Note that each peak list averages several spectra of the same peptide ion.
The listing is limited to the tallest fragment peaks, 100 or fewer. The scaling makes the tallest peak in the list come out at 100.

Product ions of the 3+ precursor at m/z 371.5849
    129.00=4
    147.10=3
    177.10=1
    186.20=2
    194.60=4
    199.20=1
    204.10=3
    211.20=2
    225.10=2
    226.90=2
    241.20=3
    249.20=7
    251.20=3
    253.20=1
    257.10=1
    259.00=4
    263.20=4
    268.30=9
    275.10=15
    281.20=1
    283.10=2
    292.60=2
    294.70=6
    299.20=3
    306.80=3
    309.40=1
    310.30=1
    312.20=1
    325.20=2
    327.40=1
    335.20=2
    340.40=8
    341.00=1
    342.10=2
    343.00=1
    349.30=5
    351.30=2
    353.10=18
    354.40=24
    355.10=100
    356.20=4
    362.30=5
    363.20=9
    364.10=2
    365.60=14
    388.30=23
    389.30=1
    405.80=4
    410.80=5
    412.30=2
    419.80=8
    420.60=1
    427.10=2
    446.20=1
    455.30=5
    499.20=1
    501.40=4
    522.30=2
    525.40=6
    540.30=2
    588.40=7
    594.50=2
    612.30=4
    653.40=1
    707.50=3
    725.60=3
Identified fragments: 147.10 [y1], 204.10 [y2], 275.10 [y3], 388.30 [y4], 501.40 [y5], 251.20 [y5^2], 588.40 [y6], 294.70 [y6^2], 351.30 [y7^2], 299.20 [b3], 412.30 [b4], 525.40 [b5], 263.20 [b5^2], 306.80 [b6^2], 725.60 [b7], 363.20 [b7^2], 419.80 [b8^2], 707.50 [b7-H2O], 354.40 [b7-H2O^2], 355.10 [b7-NH3^2], 365.60 [precursor-H2O^3], 389.30 [y4 M+1]
Top candidate: GKLILSILAGK 99%
Molecular formula: C52H97N13O13
Monoisotopic mass: 1111.7329 Da
Matched intensity: 65%
Order not fixed by the main ion series: G1-L3

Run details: This one is from Schizosaccharomyces pombe. The technique used to fragment the peptides was CID. Fragment m/z values are accurate only to about 0.5.